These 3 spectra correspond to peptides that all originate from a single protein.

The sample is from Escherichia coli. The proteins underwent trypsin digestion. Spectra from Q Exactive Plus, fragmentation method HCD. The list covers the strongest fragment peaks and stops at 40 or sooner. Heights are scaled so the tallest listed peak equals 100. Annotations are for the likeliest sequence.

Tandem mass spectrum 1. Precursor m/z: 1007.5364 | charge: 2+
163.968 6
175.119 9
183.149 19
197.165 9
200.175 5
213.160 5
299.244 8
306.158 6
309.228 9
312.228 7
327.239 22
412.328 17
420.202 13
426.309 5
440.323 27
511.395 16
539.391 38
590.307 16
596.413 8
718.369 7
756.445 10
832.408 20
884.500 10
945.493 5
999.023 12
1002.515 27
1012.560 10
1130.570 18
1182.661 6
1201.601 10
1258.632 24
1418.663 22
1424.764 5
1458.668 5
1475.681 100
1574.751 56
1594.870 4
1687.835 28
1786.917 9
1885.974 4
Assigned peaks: y1 +R 175.119; y2 +M 306.158; y3 +N 420.202; y5 +GL 590.307; y6 +Q 718.369; y7 +N 832.408; y8 +L 945.493; y9 +G 1002.515; y10 +Q 1130.570; y11 +A 1201.601; y12 +G 1258.632; y13 +C(cam) 1418.663; y14 +G 1475.681; y15 +V 1574.751; y16 +I 1687.835; y17 +V 1786.917; y18 +V 1885.974; b3 +KVV 327.239; b4 +I 440.323; b5 +V 539.391; b6 +G 596.413; b7 +C(cam) 756.445; b9 +GA 884.500; b10 +Q 1012.560; b12 +GL 1182.661; b14 +NQ 1424.764; b16 +GL 1594.870; y14-NH3 1458.668; b3-H2O 309.228; a2 200.175; a3 299.244; a4 412.328; a5 511.395; precursor-NH3²⁺ 999.023; internal VI 213.160; internal VVI 312.228
Sequence: KVVIVGC(cam)GAQGLNQGLNMR (confident, 99%)

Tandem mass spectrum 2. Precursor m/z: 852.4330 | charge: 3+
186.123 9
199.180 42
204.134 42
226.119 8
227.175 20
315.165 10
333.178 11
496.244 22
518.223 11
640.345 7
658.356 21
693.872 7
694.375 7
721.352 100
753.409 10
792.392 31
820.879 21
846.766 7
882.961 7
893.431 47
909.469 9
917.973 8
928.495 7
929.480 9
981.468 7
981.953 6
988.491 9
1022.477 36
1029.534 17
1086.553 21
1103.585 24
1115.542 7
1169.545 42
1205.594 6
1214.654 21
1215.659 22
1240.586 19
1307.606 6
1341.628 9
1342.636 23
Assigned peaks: y2 +GK 204.134; y3 +E 333.178; y4 +Y 496.244; y6 +PQ 721.352; y7 +A 792.392; y8 +T 893.431; y9 +E 1022.477; y10 +F 1169.545; y11 +A 1240.586; y12 +T 1341.628; b2 +LL 227.175; b7 928.495; b8 +T 1029.534; b9 +G 1086.553; b10 +K 1214.654; b11²⁺ +T 658.356; b12²⁺ +A 693.872; b16²⁺ 917.973; y2-H2O 186.123; y3-H2O 315.165; b16-NH3²⁺ 909.469; a2 199.180; precursor-NH3³⁺ 846.766; internal PQ 226.119; internal PQYE 518.223; b12²⁺ 13C 694.375; b10 13C 1215.659
Sequence: LLTWREETGKTAFETAPQYEGK (confident, 99%)

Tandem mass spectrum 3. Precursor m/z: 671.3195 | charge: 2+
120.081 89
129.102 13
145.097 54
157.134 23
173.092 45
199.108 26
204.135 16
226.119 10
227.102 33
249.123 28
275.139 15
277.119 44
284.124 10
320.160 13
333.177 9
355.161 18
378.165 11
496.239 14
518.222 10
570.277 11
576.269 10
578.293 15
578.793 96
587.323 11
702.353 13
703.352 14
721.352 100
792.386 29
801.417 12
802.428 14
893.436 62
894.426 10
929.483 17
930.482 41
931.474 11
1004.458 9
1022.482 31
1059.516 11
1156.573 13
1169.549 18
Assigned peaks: y2 +GK 204.135; y3 +E 333.177; y4 +Y 496.239; y6 +PQ 721.352; y7 +A 792.386; y8 +T 893.436; y9 +E 1022.482; y10 +F 1169.549; b2 +TA 173.092; b3 +F 320.160; y1-H2O 129.102; y10-H2O²⁺ 576.269; a2 145.097; internal PQ 226.119; internal FE-CO 249.123; internal FE 277.119; internal FET 378.165; internal PQYE 518.222; imm(F) 120.081
Sequence: TAFETAPQYEGK (confident, 99%)
Likely co-fragmented peptide: AIPEGAVDNGQLR, 2+, precursor 670.35. Ions: y5 587.323; y6 702.353; y7 801.417; y9 929.483

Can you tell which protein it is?
Ketol-acid reductoisomerase (NADP(+)) (ilvC, P58256).

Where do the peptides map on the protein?
KVVIVGCGAQGLNQGLNMR (39-57), LLTWREETGKTAFETAPQYEGK (327-348), TAFETAPQYEGK (337-348).

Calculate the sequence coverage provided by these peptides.
Residue count: 41 covered of 491 total (8%).